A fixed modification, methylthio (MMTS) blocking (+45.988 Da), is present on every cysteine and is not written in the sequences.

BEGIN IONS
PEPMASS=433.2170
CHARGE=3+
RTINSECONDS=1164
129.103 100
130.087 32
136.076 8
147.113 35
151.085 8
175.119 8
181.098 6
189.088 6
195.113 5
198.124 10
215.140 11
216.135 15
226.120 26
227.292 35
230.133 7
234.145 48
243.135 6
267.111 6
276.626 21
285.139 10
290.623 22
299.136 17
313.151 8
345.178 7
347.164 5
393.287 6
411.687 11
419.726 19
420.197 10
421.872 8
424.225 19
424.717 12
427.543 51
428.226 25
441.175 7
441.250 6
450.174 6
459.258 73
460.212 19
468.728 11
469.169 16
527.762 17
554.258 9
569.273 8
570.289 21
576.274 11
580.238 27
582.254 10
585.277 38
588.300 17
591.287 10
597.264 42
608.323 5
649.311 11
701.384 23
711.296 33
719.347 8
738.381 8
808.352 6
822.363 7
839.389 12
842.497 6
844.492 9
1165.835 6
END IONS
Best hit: KDSEHLEPQSK
Confidence: very strong
Lower-ranked matches: none found
PTMs: none | Theoretical neutral mass: 1296.6310 Da | Cleavages seen: 9 of 10 | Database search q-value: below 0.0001 | Measured neutral mass: 1296.629 Da | Order not shown by the fragments: S3-E4
Identified fragments: y1-H2O (129.103), y1-NH3 (130.087), y1 (147.113), LE-CO internal (215.140), a2 (216.135), b2-H2O (226.120), y4^2 (230.133), y2 (234.145), LE internal (243.135), EH internal (267.111), b5-NH3^2 (290.623), b5^2 (299.136), b3-H2O (313.151), y3-NH3 (345.178), b6-NH3^2 (347.164), b7-NH3^2 (411.687), y7^2 (419.726), b7^2 (420.197), precursor-NH3^3 (427.543), y4-H2O (441.250), y4 (459.258), b8^2 (468.728), DSEH internal (469.169), y9^2 (527.762), a5 (569.273), y5-H2O (570.289), b10^2 (576.274), b5-NH3 (580.238), y10^2 (585.277), y5 (588.300), b5 (597.264), y6 (701.384), b7-NH3 (822.363), b7 (839.389)

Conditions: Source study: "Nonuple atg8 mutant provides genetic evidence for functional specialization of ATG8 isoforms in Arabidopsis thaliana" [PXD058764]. The sample comes from Arabidopsis thaliana. Recorded for this sample: strain: Col-0; material: seedlings, 7-day-old; extract: streptavidin pull-down of biotinylated proteins, on-bead trypsin digest. Proteolysis was carried out with trypsin. Fragmentation was carried out by HCD, with Orbitrap Exploris 480 as the instrument.